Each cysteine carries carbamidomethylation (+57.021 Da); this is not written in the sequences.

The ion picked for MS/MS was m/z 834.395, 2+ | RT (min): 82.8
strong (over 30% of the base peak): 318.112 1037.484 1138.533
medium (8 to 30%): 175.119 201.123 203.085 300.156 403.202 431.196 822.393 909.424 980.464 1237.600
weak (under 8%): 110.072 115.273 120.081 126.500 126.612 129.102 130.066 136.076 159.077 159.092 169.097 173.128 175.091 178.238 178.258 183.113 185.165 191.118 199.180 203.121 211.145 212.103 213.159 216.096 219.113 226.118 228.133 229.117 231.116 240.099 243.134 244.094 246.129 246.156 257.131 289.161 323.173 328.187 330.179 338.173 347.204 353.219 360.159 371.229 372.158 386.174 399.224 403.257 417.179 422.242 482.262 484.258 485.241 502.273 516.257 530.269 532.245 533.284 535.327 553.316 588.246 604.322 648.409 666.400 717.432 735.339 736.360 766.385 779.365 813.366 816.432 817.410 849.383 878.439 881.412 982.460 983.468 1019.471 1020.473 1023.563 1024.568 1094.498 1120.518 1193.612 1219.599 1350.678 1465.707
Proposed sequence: MADLVTGASSMAWTAR
Estimated confidence: 0.99
Mods: none | Share of listed intensity explained: 75% | Cleavages seen: 13 of 15 | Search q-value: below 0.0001 | Order not shown by the fragments: M1-A2, S10-M11
Explained peaks: 1138.533 = y11; 318.112 = b3; 1037.484 = y10; 1237.600 = y12; 909.424 = y8; 403.202 = a4; 431.196 = b4; 175.119 = y1; 980.464 = y9; 300.156 = int ADL; 201.123 = int VT; 203.085 = b2; 822.393 = y7; 159.092 = imm(W); 604.322 = y5; 328.187 = int DLV; 1120.518 = y11-H2O; 175.091 = a2; 229.117 = int DL; 399.224 = int ADLV; 347.204 = y3; 533.284 = y4; 502.273 = a5; 173.128 = int VT-CO; 246.156 = y2; 530.269 = b5; 183.113 = int VT-H2O; 1350.678 = y13; 516.257 = y4-NH3; 1219.599 = y12-H2O; 185.165 = int LV-CO; 371.229 = int LVTG; 213.159 = int LV; 1019.471 = y10-H2O; 1465.707 = y14; 330.179 = y3-NH3; 159.077 = int TG; 216.096 = int GAS

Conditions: Derived from Moorella thermoacetica ATCC 39073. Sample details: strain: ATCC 39073. Enzyme: trypsin. Acquisition: HCD on Orbitrap Fusion Lumos.